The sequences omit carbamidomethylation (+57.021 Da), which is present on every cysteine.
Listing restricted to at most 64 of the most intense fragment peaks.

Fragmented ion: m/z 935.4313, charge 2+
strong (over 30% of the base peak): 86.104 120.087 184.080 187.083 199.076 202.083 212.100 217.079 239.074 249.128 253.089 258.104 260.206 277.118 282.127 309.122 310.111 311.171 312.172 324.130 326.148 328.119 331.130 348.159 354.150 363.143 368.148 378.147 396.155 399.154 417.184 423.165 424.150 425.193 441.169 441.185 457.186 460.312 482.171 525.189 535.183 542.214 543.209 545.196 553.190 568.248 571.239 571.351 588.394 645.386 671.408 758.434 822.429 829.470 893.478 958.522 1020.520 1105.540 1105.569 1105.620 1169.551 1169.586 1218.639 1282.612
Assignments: b3 at 258.10; y2 at 260.21; b4-H2O at 354.15; b5-H2O at 441.17; y4 at 460.31; y5-NH3 at 571.35; y5 at 588.39; y6-CH4SO at 671.41; y7-CH4SO at 758.43; y7 at 822.43; y8-CH4SO at 829.47; y8 at 893.48; y9-CH4SO at 958.52; y10 at 1169.59
Leading candidate: EGANSEIFEASM[Oxidation]QSLLK
Probability: 0.90
PTMs: oxidation on M12 | Theoretical neutral mass: 1868.8826 Da | Mass error: -18.5 ppm | Explained intensity: 25% | Backbone bonds with an ion: 7 of 16 | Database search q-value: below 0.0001 | Observed mass: 1868.848 Da | Order taken from the database: E1-A3, N4-I7, F8-E9, S11-M12, S14-L15, L16-K17

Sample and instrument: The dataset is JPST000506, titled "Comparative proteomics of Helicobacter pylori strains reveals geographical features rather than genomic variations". Sample conditions: organism: Helicobacter pylori. The protease used was trypsin.